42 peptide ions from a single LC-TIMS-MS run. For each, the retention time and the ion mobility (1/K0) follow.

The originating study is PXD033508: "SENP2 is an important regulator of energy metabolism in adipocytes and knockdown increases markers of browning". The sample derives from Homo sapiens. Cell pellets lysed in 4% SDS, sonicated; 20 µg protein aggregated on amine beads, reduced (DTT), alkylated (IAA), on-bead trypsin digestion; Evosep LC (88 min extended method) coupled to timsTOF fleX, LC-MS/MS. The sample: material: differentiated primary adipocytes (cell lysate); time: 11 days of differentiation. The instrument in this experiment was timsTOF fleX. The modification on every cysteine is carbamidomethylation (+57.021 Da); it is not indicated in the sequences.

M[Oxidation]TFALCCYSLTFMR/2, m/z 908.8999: 65.4 min, 1/K0 1.069
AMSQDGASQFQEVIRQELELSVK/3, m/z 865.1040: 70.9 min, 1/K0 0.951
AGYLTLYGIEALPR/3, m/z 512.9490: 62.5 min, 1/K0 0.792
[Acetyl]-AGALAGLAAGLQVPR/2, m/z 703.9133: 78.1 min, 1/K0 1.031
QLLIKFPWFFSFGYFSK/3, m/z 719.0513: 80.2 min, 1/K0 0.871
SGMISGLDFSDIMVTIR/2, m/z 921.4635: 79.0 min, 1/K0 1.120
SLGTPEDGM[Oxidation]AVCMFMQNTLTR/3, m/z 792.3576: 62.8 min, 1/K0 0.970
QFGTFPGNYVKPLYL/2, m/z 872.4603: 65.2 min, 1/K0 1.071
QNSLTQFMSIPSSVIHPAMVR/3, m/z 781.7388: 66.5 min, 1/K0 1.006
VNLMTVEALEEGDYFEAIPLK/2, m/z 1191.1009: 79.2 min, 1/K0 1.257
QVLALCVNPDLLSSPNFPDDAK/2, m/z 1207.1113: 63.5 min, 1/K0 1.239
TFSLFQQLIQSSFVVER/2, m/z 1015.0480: 80.3 min, 1/K0 1.168
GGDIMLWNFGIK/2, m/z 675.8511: 69.8 min, 1/K0 0.917
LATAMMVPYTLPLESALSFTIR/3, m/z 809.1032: 80.4 min, 1/K0 1.044
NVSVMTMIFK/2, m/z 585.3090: 61.5 min, 1/K0 0.859
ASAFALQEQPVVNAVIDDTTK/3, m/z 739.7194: 62.1 min, 1/K0 0.866
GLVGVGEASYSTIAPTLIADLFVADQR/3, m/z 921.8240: 80.5 min, 1/K0 0.993
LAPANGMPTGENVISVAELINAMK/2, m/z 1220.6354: 79.6 min, 1/K0 1.290
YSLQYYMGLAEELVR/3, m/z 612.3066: 80.1 min, 1/K0 0.859
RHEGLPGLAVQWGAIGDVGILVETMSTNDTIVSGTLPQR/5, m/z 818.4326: 79.8 min, 1/K0 1.087
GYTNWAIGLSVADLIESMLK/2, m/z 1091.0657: 81.7 min, 1/K0 1.239
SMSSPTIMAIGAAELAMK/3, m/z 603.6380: 71.8 min, 1/K0 0.914
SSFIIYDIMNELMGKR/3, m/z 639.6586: 80.5 min, 1/K0 0.837
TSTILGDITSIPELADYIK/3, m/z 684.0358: 79.8 min, 1/K0 0.907
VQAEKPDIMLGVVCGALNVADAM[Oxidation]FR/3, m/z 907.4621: 79.1 min, 1/K0 0.997
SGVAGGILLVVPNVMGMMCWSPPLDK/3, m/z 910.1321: 80.6 min, 1/K0 1.083
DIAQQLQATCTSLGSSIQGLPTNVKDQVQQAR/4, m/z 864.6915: 61.7 min, 1/K0 1.026
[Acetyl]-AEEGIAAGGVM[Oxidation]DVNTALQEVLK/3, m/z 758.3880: 79.9 min, 1/K0 1.007
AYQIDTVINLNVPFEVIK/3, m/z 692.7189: 78.3 min, 1/K0 0.865
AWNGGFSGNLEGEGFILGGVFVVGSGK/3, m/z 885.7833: 79.6 min, 1/K0 1.124
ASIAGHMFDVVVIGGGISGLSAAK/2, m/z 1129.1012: 67.1 min, 1/K0 1.218
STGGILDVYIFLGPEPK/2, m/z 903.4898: 79.0 min, 1/K0 1.072
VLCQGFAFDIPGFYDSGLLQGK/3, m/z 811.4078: 79.4 min, 1/K0 1.010
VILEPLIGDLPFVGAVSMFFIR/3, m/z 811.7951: 81.9 min, 1/K0 1.028
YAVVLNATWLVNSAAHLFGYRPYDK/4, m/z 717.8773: 79.9 min, 1/K0 0.929
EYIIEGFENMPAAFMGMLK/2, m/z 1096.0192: 80.3 min, 1/K0 1.210
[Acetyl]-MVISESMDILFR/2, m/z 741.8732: 81.5 min, 1/K0 1.034
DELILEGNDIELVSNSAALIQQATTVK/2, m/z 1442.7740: 79.7 min, 1/K0 1.428
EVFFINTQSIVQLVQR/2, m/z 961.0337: 78.9 min, 1/K0 1.142
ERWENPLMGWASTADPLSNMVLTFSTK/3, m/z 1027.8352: 80.1 min, 1/K0 1.064
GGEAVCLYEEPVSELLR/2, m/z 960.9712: 61.5 min, 1/K0 1.124
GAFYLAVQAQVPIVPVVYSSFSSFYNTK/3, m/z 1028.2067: 80.2 min, 1/K0 1.221